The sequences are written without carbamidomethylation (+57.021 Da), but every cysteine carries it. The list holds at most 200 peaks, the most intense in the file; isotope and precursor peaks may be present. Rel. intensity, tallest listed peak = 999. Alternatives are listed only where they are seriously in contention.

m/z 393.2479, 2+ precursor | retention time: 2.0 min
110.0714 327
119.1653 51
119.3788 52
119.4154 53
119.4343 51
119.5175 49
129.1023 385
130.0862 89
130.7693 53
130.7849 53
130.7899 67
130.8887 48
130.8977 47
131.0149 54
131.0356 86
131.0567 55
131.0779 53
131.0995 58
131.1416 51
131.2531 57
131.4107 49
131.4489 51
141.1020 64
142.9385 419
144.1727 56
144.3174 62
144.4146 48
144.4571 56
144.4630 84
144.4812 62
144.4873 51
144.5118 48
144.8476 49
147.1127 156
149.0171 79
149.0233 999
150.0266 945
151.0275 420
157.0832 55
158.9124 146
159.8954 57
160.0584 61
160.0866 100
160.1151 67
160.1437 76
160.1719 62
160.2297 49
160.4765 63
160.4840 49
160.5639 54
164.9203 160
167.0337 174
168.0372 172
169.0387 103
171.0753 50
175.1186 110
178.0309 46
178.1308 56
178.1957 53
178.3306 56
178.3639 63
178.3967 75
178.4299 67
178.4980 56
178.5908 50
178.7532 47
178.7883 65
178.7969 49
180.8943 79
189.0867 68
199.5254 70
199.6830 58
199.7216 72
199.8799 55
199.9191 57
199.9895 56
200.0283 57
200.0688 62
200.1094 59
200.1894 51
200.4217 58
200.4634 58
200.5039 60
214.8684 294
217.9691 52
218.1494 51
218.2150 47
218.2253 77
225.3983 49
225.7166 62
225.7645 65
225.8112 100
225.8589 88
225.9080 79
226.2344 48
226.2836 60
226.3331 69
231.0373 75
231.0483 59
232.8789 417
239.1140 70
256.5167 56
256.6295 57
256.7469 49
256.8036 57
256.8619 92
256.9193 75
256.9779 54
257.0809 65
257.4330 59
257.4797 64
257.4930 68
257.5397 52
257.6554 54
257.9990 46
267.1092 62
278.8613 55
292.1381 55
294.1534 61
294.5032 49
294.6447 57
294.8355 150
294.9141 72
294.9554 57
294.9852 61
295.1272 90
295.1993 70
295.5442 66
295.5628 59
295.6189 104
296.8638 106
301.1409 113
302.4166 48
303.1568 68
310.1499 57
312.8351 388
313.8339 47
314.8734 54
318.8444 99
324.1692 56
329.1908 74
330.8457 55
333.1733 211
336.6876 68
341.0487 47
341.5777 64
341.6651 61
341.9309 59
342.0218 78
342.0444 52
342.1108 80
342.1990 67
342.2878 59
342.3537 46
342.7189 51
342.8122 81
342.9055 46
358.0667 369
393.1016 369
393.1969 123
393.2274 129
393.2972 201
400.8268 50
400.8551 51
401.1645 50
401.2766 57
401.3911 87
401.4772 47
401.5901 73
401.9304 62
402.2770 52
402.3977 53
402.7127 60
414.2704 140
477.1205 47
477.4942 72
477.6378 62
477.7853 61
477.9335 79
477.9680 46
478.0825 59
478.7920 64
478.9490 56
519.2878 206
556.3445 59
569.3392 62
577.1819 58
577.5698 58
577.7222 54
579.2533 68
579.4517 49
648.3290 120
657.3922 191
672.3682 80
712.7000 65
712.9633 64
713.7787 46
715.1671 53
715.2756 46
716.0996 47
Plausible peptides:
- KTAAPVAK [0.90]
Chemical formula: C35H64N10O10
Theoretical neutral mass: 784.4807 Da
Intensity explained: 6%
Backbone bonds with an ion: 5 of 7
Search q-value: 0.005
Species: Phaffia rhodozyma
Annotation: 129.1023 y1-H2O, 130.0862 y1-NH3, 147.1127 y1, 218.1494 y2, 414.2704 y4, 556.3445 y6, 657.3922 y7

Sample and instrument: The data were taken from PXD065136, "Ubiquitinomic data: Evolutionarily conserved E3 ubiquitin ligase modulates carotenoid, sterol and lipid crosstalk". This one is from Phaffia rhodozyma. Experimental condition: strain: CBS 6938; material: cells; time: 12 h culture; extract: K-ε-GG ubiquitin remnant peptide enrichment. The protease here was trypsin. Fragment spectra were generated by HCD and measured on Q Exactive HF-X.